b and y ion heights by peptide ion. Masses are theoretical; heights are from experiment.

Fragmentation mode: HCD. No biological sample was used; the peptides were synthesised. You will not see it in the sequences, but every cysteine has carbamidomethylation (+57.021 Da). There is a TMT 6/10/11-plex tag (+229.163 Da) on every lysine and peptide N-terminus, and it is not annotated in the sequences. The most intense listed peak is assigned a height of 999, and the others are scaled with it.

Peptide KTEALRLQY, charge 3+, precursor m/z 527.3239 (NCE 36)
182.081 343 y(1)
294.218 281 b(1)(2+)
310.140 62 y(2)
344.742 125 b(2)(2+)
409.263 687 b(3)(2+)
444.781 999 b(4)(2+)
501.323 687 b(5)(2+)
579.374 62 b(6)(2+)
635.916 281 b(7)(2+)
692.409 187 y(5)
763.446 531 y(6)
817.518 62 b(3)
888.555 94 b(4)
892.489 250 y(7)
993.536 624 y(8)
1001.640 62 b(5)

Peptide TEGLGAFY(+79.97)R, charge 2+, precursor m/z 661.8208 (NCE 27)
175.119 699 y(1)
331.218 350 b(1)
460.260 999 b(2)
517.282 210 b(3)
630.366 619 b(4)
636.254 160 y(4)
687.387 260 b(5)
693.276 609 y(5)
758.425 509 b(6)
863.381 949 y(7)
905.493 669 b(7)
992.424 330 y(8)
1148.523 420 b(8)

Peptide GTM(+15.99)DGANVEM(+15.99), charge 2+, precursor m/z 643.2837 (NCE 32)
166.053 619 y(1)
295.096 200 y(2)
388.239 30 b(2)
394.164 50 y(3)
508.207 20 y(4)
535.275 80 b(3)
650.302 180 b(4)
707.323 270 b(5)
778.360 420 b(6)
892.403 999 b(7)
991.472 440 b(8)
1120.514 350 b(9)

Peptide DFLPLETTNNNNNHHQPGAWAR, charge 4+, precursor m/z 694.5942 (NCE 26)
175.119 60 y(1)
246.156 20 y(2)
329.177 30 y(6)(2+)
345.197 10 b(1)
492.266 140 b(2)
543.917 30 y(14)(3+)
577.600 90 y(15)(3+)
605.350 999 b(3)
611.283 170 y(16)(3+)
644.308 30 y(11)(2+)
654.297 50 y(17)(3+)
657.347 350 y(6)
701.330 100 y(12)(2+)
707.010 60 b(16)(3+)
724.342 180 y(19)(3+)
758.351 190 y(13)(2+)
785.405 70 y(7)
815.372 300 y(14)(2+)
815.486 190 b(5)
865.896 370 y(15)(2+)
916.420 509 y(16)(2+)
922.464 60 y(8)
944.529 190 b(6)
980.941 320 y(17)(2+)
995.982 30 b(15)(2+)
1037.484 60 y(18)(2+)
1045.577 50 b(7)
1086.010 40 y(19)(2+)

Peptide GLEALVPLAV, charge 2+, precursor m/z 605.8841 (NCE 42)
118.086 40 y(1)
189.123 100 y(2)
287.192 50 b(1)
302.207 30 y(3)
399.260 90 y(4)
400.276 90 b(2)
529.318 360 b(3)
600.355 999 b(4)
713.440 949 b(5)
812.508 320 b(6)